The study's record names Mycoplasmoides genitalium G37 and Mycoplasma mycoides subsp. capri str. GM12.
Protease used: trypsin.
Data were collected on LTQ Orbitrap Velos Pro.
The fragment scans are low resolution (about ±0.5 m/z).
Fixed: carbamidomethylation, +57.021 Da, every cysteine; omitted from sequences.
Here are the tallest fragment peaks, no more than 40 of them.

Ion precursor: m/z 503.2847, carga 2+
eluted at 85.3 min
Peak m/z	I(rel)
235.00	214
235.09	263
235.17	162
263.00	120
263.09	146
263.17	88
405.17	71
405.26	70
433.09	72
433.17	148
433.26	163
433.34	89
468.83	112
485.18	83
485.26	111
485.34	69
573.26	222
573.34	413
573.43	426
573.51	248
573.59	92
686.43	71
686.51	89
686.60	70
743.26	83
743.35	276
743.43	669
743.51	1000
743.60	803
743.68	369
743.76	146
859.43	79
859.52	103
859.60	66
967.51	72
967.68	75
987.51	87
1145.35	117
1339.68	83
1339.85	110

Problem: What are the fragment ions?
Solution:
ion	m/z
y5	573.43
y6	686.51
y7	743.51
b2	263.09
b4	433.26
b8	859.52
a2	235.09
a4	405.17

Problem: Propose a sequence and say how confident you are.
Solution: DFGIEALIK (confidence 98%)

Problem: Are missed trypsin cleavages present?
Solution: No, none.

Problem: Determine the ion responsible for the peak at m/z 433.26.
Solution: mz=433.26; ion=b4; description=the first 4 residues (DFGI), charge 1+

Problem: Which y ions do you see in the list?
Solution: y5, y6 and y7.